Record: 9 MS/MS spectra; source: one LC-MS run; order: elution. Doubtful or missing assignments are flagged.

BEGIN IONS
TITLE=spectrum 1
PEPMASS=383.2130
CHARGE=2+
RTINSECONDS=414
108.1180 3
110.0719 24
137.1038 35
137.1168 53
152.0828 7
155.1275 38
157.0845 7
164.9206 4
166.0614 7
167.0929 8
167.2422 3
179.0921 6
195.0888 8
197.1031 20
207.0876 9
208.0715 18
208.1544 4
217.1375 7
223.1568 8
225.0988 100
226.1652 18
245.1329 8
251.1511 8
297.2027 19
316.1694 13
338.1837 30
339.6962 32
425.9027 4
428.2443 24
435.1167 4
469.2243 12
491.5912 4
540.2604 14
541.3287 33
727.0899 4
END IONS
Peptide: SHIMAAK[+8.0142] (high, 99%)
Mods: a heavy SILAC label on K7; Source protein: T-complex protein 1 subunit epsilon (CCT5, P48643); Observed mass: 764.411 Da
Annotated peaks: 110.07 -> Imm-H, 137.12 -> y1-H2O, 155.13 -> y1, 197.10 -> a2, 207.09 -> b2-H2O, 208.15 -> y2-H2O, 217.14 -> internal IM-CO, 223.16 -> internal HI-CO, 225.10 -> b2, 226.17 -> y2, 245.13 -> internal IM, 251.15 -> internal HI, 297.20 -> y3, 316.17 -> internal IMA, 338.18 -> b3, 339.70 -> y6^2+, 428.24 -> y4, 469.22 -> b4, 540.26 -> b5, 541.33 -> y5

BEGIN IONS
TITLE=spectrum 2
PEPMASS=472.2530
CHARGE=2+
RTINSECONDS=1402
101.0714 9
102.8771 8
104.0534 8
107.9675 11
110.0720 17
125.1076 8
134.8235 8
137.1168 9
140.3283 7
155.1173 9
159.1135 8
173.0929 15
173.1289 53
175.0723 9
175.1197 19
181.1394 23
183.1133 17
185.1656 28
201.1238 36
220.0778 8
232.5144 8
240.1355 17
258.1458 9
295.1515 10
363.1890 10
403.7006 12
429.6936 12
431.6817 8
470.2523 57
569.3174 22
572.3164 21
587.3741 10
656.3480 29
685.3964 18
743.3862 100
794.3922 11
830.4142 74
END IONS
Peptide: LSSSVSAMR[+6.0201] (high, 99%)
Mods: a heavy SILAC label on R9; Source protein: CLIP-associating protein 2 (CLASP2, O75122); Observed mass: 942.491 Da
Annotated peaks: 104.05 -> Imm-M, 173.13 -> a2, 175.07 -> internal SS, 181.14 -> y1, 183.11 -> b2-H2O, 201.12 -> b2, 240.14 -> internal VSA-H2O, 258.15 -> internal VSA, 295.15 -> y2-NH3, 363.19 -> y7-H2O^2+, 470.25 -> y4, 569.32 -> y5, 656.35 -> y6, 743.39 -> y7, 830.41 -> y8

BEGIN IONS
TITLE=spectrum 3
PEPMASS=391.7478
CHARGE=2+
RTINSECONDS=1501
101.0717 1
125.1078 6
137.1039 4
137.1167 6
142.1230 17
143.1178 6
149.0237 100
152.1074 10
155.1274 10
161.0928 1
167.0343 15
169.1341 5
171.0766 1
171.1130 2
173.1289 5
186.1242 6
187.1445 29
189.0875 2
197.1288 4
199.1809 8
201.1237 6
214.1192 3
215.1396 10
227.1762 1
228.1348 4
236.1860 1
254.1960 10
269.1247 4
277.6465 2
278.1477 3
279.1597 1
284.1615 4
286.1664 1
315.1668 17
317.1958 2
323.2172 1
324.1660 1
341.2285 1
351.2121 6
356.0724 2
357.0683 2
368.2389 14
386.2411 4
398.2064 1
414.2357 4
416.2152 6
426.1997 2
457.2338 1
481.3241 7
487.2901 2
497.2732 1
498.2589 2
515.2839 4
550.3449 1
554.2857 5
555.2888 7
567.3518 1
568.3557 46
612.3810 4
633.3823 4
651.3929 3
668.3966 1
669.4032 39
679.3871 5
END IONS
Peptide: LTSLNVK[+8.0142] (high, 99%)
Mods: a heavy SILAC label on K7; Observed mass: 781.481 Da
Annotated peaks: 137.12 -> y1-H2O, 155.13 -> y1, 187.14 -> a2, 197.13 -> b2-H2O, 215.14 -> b2, 236.19 -> y2-H2O, 254.20 -> y2, 284.16 -> b3-H2O, 315.17 -> internal SLN, 351.21 -> y3-NH3, 368.24 -> y3, 414.24 -> internal SLNV, 416.22 -> internal TSLN, 481.32 -> y4, 550.34 -> y5-H2O, 568.36 -> y5, 651.39 -> y6-H2O, 669.40 -> y6

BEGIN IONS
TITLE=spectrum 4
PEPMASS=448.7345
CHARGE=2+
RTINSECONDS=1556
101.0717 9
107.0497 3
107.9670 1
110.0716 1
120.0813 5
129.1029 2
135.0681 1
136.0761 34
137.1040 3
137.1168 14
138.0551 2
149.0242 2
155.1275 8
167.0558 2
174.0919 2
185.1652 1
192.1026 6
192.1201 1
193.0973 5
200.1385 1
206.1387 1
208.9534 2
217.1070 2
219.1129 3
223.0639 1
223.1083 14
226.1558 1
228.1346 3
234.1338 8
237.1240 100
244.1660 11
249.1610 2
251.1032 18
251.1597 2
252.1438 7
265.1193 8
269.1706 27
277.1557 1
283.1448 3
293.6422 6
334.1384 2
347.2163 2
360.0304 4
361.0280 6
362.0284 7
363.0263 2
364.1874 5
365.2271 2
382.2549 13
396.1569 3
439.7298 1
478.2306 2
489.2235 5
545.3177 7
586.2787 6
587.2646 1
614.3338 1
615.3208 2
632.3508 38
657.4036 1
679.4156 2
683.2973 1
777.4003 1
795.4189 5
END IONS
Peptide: TYSYLNK[+8.0142] (high, 99%)
Mods: a heavy SILAC label on K7; Source protein: NPC intracellular cholesterol transporter 2 (NPC2, P61916); Observed mass: 895.454 Da
Annotated peaks: 136.08 -> Imm-Y, 137.12 -> y1-H2O, 155.13 -> y1, 200.14 -> internal LN-CO, 223.11 -> internal YS-CO, 228.13 -> internal LN, 237.12 -> a2, 249.16 -> internal YL-CO, 251.10 -> internal YS, 251.16 -> y2-H2O, 252.14 -> y2-NH3, 265.12 -> b2, 269.17 -> y2, 277.16 -> internal YL, 334.14 -> b3-H2O, 364.19 -> internal SYL, 365.23 -> y3-NH3, 382.25 -> y3, 439.73 -> p-H2O^2+, 478.23 -> internal SYLN, 545.32 -> y4, 615.32 -> y5-NH3, 632.35 -> y5, 777.40 -> y6-H2O, 795.42 -> y6

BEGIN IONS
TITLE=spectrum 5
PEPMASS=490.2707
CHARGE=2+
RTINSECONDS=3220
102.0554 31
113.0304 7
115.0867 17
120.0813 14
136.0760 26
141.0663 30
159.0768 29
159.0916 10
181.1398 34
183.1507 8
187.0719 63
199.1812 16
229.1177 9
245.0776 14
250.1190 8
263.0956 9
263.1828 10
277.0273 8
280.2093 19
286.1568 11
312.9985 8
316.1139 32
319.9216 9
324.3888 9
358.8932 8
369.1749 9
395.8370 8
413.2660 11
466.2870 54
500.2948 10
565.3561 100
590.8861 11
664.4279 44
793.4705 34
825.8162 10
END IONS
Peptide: ADEVVWVR[+6.0201] (high, 99%)
Mods: a heavy SILAC label on R8; Source protein: Aspartate--tRNA ligase, cytoplasmic (DARS1, P14868); Observed mass: 978.527 Da
Annotated peaks: 102.06 -> Imm-E, 159.08 -> a2, 159.09 -> Imm-W, 181.14 -> y1, 187.07 -> b2, 229.12 -> internal EV, 245.08 -> internal DE, 263.18 -> y2-NH3, 280.21 -> y2, 286.16 -> internal VW, 316.11 -> b3, 466.29 -> y3, 565.36 -> y4, 664.43 -> y5, 793.47 -> y6

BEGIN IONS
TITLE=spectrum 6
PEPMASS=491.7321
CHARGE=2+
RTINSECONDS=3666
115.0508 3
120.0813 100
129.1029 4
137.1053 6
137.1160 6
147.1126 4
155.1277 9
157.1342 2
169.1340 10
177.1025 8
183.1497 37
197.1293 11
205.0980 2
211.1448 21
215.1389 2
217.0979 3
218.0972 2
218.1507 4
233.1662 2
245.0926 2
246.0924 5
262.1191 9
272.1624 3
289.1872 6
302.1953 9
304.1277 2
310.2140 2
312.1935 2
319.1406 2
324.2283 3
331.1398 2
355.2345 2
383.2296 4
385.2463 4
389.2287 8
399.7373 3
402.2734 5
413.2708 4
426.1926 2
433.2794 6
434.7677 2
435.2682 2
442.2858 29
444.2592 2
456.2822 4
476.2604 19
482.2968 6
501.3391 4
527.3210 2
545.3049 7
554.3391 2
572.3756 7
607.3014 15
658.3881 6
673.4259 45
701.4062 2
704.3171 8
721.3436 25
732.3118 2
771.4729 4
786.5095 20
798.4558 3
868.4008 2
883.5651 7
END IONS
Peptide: GGFNMSSFK[+8.0142] (high, 99%)
Mods: a heavy SILAC label on K9; Source protein: Galectin-2 (LGALS2, P05162); Observed mass: 981.450 Da
Annotated peaks: 115.05 -> b2, 120.08 -> Imm-F, 137.12 -> y1-H2O, 155.13 -> y1, 262.12 -> b3, 302.20 -> y2, 319.14 -> internal GFN, 389.23 -> y3, 426.19 -> y7-NH3^2+, 476.26 -> y4, 607.30 -> y5, 704.32 -> y6-NH3, 721.34 -> y6

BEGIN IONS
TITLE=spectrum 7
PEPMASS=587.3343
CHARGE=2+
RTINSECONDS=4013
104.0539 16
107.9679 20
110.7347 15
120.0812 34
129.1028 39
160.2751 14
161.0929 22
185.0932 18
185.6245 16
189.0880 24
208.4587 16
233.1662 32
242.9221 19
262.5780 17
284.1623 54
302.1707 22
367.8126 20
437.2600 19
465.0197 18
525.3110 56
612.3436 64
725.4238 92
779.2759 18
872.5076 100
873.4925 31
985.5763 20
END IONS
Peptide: STIFISPSSVK[+8.0142] (high, 99%)
Mods: a heavy SILAC label on K11; Source protein: Protein ITPRID2 (ITPRID2, P28290); Observed mass: 1172.654 Da
Annotated peaks: 120.08 -> Imm-F, 161.09 -> a2, 185.09 -> internal SP, 189.09 -> b2, 284.16 -> b3-H2O, 302.17 -> b3, 525.31 -> y5, 612.34 -> y6, 725.42 -> y7, 872.51 -> y8, 985.58 -> y9

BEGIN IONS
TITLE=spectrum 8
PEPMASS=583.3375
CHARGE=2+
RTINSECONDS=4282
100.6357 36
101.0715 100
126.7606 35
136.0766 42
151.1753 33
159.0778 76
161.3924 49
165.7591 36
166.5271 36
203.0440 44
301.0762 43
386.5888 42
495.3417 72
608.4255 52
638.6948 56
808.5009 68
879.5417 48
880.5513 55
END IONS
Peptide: TGQAAELGGLLK[+8.0142] (fairly high, 90%)
Mods: a heavy SILAC label on K12; Source protein: 26S proteasome non-ATPase regulatory subunit 11 (PSMD11, O00231); Observed mass: 1164.660 Da
Annotated peaks: 101.07 -> Imm-Q, 159.08 -> b2, 495.34 -> y5, 608.43 -> y6, 808.50 -> y8, 879.54 -> y9

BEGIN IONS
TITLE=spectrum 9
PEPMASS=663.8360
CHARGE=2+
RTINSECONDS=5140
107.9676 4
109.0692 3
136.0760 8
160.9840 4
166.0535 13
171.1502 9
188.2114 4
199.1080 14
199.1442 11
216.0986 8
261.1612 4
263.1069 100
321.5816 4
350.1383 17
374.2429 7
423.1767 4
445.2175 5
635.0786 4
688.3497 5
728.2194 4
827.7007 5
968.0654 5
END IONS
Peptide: VVSQYSSLLSPM[+15.9949] (medium, 75%)
Observed mass: 1325.657 Da
Annotated peaks: 136.08 -> Imm-Y, 166.05 -> y1, 171.15 -> a2, 199.11 -> y2-CH4SO, 199.14 -> b2, 216.10 -> internal SQ, 263.11 -> y2, 350.14 -> y3, 445.22 -> y4-H2O

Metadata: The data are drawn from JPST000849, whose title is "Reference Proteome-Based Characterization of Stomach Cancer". The material is from Homo sapiens. Sample details: strain: MKN-74; material: cells; health: stomach cancer; fraction: fraction 7. Protein cleavage by trypsin. Acquisition details: instrument Q Exactive, fragmentation HCD.